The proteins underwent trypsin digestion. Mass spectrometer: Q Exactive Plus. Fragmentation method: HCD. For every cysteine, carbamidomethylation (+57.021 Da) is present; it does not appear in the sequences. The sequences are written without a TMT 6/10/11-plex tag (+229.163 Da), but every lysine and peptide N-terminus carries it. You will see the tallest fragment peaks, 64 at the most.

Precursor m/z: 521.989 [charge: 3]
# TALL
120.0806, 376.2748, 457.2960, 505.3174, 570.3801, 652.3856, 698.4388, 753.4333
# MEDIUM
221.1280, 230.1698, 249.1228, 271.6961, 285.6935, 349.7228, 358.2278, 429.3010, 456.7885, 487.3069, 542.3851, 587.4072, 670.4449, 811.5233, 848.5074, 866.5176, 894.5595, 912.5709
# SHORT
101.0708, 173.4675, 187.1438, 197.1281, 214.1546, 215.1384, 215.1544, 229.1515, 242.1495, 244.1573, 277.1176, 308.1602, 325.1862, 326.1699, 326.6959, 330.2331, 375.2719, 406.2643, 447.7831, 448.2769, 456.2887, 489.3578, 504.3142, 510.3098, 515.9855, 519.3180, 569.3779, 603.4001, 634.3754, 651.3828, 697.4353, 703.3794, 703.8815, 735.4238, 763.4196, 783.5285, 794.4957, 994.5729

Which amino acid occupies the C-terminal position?
The residue is lysine (K).

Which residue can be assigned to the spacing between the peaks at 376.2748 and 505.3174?
That is a gap of 129.0426, so it matches glutamate (E) (residue mass 129.0426).

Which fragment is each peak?
* 376.27 = y1
* 505.32 = y2
* 652.39 = y3
* 326.70 = y3(2+)
* 753.43 = y4
* 866.52 = y5
* 994.57 = y6
* 358.23 = b1
* 457.30 = b2
* 570.38 = b3
* 698.44 = b4
* 811.52 = b5
* 912.57 = b6
* 487.31 = y2-H2O
* 244.16 = y2-H2O(2+)
* 634.38 = y3-H2O
* 735.42 = y4-H2O
* 848.51 = y5-H2O
* 794.50 = b5-NH3
* 894.56 = b6-H2O
* 330.23 = a1
* 429.30 = a2
* 542.39 = a3
* 670.44 = a4
* 783.53 = a5
* 515.99 = precursor-H2O(3+)
* 187.14 = int LT-CO
* 197.13 = int LT-H2O
* 214.15 = int IQ-CO
* 215.14 = int LT
* 221.13 = int TF-CO
* 242.15 = int IQ
* 249.12 = int TF
* 277.12 = int FE
* 101.07 = imm Q
* 120.08 = imm F
* 230.17 = whole tag

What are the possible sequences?
QVIQLTFEK (high)

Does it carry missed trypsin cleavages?
Missed sites: 0.

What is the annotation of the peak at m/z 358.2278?
The peak at m/z 358.2278 is b1: the first residue (Q), charge 1+.

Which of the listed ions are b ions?
b1, b2, b3, b4, b5 and b6.